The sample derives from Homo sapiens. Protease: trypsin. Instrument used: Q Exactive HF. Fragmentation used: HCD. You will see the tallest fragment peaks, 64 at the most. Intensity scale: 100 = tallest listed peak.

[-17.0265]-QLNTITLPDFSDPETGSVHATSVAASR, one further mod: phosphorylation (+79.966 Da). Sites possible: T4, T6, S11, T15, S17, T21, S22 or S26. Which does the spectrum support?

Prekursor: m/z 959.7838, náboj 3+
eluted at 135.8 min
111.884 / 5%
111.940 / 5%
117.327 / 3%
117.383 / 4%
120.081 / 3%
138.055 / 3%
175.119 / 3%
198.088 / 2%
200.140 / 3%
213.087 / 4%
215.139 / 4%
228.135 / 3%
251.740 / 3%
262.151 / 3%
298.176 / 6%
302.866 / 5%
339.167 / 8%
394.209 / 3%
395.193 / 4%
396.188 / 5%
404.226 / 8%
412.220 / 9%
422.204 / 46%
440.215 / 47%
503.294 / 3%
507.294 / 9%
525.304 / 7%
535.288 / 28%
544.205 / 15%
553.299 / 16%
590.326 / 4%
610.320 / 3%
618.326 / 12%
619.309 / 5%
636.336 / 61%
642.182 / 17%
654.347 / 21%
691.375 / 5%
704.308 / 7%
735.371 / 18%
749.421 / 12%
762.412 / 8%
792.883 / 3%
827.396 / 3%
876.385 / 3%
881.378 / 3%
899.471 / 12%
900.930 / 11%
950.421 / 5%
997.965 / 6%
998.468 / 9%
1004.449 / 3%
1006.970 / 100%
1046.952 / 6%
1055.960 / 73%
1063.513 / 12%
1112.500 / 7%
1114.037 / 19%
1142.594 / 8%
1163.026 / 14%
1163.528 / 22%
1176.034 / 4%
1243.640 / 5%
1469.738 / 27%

S11 carries the modification: [-17.0265]-QLNTITLPDFS[+79.9663]DPETGSVHATSVAASR. Checked against y15++ at 735.371, y13 at 1243.640 and y15 at 1469.738: S11 fits, no fit for T15. The modification must be on S11, not on T6, to fit b6 at 654.347, y20++ at 1055.960 and y21++ at 1112.500. Supporting ion data: y15++ at 735.371, y12 at 1142.594 and y15 at 1469.738. Fit: S11, not S17.

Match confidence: secure
Annotation:
1006.970	y20-H3PO4++
1055.960	y20++
636.336	b6-H2O
440.215	b4
422.204	b4-H2O
535.288	b5-H2O
1469.738	y15
1163.528	y22++ isotope
654.347	b6
1114.037	y22-H3PO4++
735.371	y15++
642.182	internal PDFS[+79.9663]D
553.299	b5
1163.026	y22++
1063.513	y21-H3PO4++
749.421	b7-H2O
899.471	y9
900.930	y18-H3PO4++
412.220	a4
1142.594	y12
339.167	b3
762.412	y8
404.226	y4
1112.500	y21++
525.304	a5
1046.952	y20-H2O++
1243.640	y13
691.375	y7
213.087	internal PD
590.326	y6
215.139	internal TI
120.081	imm. F
175.119	y1
262.151	y2
228.135	internal LN
827.396	y17-H3PO4++
200.140	internal LN-CO
876.385	y17++
503.294	y5
792.883	y16++